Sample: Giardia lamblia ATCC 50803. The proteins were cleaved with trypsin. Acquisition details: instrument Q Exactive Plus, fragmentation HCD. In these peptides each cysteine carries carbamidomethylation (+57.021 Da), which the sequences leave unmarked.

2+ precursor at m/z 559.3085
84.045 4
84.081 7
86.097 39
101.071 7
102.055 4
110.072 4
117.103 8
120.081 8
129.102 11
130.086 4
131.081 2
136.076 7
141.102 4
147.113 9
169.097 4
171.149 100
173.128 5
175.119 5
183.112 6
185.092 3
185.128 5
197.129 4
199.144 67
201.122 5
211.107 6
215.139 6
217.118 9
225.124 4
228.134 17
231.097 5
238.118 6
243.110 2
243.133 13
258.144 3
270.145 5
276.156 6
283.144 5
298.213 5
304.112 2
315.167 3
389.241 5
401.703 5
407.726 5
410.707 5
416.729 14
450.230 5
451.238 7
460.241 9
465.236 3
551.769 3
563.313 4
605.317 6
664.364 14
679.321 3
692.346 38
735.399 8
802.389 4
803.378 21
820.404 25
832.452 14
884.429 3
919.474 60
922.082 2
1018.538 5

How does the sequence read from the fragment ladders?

Taking the precursor at m/z 559.3085 with its charge of 2+, we get a neutral mass of 1116.602 Da.

The y series is read from the C-terminus and starts from water plus a proton (19.018):
y1 147.113: +128.095 = K
y2 276.156: +129.043 = E
y3 389.241: +113.085 = L/I
y5 605.317: +216.076 = possibly D + T, or E + S (order not shown)
y6 692.346: +87.029 = S
y7 820.404: +128.058 = Q
y8 919.474: +99.070 = V
y9 1018.538: +99.064 = V
Subtract the last y ion from the whole peptide (MH+): 99.07 = V

Reading from the N-terminal end, the b series starts at a proton (1.007):
b2 199.144: +198.137 = a mass that would fit V + V
b3 298.213: +99.069 = V

These steps get as far as VVVQS[216.076 Da]LEK, leaving the gaps open. L is written for L/I.

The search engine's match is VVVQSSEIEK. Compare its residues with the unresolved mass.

SE accounts for the 216.076 gap (calc. 216.075).
Total: 1116.603 Da calculated, 1116.602 Da from the precursor.

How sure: very high
Identified fragments:
171.149	a(2)
199.144	b(2)
919.474	y(8)
86.097	imm. L/I
692.346	y(6)
820.404	y(7)
803.378	y(7)-NH3
228.134	internal-VQ
243.133	internal-EI
129.102	y(1)-H2O
460.241	y(8)²⁺
147.113	y(1)
84.081	imm. K-NH3
101.071	imm. Q
451.238	y(8)-H2O²⁺
215.139	internal-EI-CO
276.156	y(2)
605.317	y(5)
298.213	b(3)
401.703	y(7)-H2O²⁺
389.241	y(3)
410.707	y(7)²⁺
1018.538	y(9)
84.045	imm. E-H2O
802.389	y(7)-H2O
102.055	imm. E
225.124	internal-EI-H2O
130.086	y(1)-NH3
258.144	y(2)-H2O
315.167	internal-VQS
304.112	internal-SSE